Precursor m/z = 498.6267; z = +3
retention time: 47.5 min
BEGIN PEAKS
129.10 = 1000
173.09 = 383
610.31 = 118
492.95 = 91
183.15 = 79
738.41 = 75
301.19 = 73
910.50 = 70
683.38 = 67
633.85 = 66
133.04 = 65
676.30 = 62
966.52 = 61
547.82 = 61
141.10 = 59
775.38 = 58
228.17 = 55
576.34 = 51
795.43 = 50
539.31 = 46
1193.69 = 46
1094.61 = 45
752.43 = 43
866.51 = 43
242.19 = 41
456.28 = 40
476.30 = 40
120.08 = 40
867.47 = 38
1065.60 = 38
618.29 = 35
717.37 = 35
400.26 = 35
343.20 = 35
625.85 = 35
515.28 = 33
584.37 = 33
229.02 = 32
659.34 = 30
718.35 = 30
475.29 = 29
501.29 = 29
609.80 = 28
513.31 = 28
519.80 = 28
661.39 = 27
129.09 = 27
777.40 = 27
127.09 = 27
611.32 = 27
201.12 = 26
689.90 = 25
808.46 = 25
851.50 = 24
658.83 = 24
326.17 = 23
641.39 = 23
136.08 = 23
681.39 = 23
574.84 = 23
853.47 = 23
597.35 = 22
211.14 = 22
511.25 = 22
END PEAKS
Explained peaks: y2+ +GP 173.09 | y3+ +K 301.19 | y4+ +V 400.26 | y5+ +D 515.28 | y8+ +PQI 853.47 | y9+ +G 910.50 | y10++ +K 519.80 | y11++ +L 576.34 | y12++ +D 633.85 | y13++ +V 683.38 | b2+ +KV 228.17 | b3+ +D 343.20 | b4+ +L 456.28 | b5+ +K 584.37 | b6+ +G 641.39 | b8+ +PQ 866.51 | b10+ +ID 1094.61 | b10++ 547.82 | b11+ +V 1193.69 | b11++ 597.35 | b12++ +K 661.39 | b13++ +G 689.90 | y7-H2O+ 738.41 | b2-NH3+ 211.14 | b3-NH3+ 326.17 | b10-NH3++ 539.31 | b13-NH3++ 681.39 | p-NH3+++ 492.95
Best match: KVDLKGPQIDVKGP
Confidence: 99%
Modified residues: none
Elemental formula: C67H116N18O20
Calculated mass: 1492.8613 Da
Precursor mass error: -2.0 ppm
Share of listed intensity explained: 40%
Cleavages seen: 12 of 13
Species: Homo sapiens
Order not shown by the fragments: P7-Q8

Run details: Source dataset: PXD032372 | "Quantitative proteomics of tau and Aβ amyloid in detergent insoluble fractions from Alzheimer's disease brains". Material from Homo sapiens was analysed. Sample details: material: frontal cortex; clinical group: Alzheimer's disease. Peptides were produced with Lys-N as the protease. The measurements used Orbitrap Eclipse as the mass spectrometer and HCD for fragmentation.